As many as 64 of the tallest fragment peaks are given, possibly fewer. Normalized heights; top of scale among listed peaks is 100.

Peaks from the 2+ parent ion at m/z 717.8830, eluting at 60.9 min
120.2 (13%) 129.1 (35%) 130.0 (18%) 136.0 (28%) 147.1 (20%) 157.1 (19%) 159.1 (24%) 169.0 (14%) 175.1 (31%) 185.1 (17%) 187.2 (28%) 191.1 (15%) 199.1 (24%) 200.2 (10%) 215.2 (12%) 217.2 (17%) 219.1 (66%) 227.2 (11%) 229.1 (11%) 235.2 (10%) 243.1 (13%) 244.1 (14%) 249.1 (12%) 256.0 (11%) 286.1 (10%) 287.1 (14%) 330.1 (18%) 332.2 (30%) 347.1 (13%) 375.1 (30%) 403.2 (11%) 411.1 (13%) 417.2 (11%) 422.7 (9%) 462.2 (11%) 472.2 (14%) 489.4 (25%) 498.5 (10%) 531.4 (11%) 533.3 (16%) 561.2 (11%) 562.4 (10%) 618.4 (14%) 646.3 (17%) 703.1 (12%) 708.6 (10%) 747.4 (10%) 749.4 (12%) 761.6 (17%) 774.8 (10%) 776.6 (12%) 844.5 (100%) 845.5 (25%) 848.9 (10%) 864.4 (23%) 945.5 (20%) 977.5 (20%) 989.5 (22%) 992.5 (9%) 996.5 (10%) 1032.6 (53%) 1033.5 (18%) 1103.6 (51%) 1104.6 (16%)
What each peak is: 175.1 is y1, 347.1 is y3, 531.4 is y5, 618.4 is y6, 747.4 is y7, 844.5 is y8, 945.5 is y9, 1032.6 is y10, 1103.6 is y11, 219.1 is b2, 332.2 is b3, 403.2 is b4, 157.1 is y1-H2O, 191.1 is a2, 989.5 is a10, 845.5 is y8 M+1, 1033.5 is y10 M+1, 1104.6 is y11 M+1
Suggested sequence: FAIASTPESLAATR (0.99)
Mods: none | Monoisotopic mass: 1433.7514 Da | Precursor error: +0.0 ppm | Residues whose order the peaks leave open: F1-A2, L10-A11, A12-T13

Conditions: Sample: Mycolicibacterium smegmatis. Recorded for this sample: material: whole cells; medium: Middlebrook 7H9; time: mid-exponential phase (OD600 0.8); genotype: nagA deletion mutant. Digestion enzyme: trypsin. Spectra were acquired on Orbitrap Fusion. Fragment tolerance: 0.5 m/z.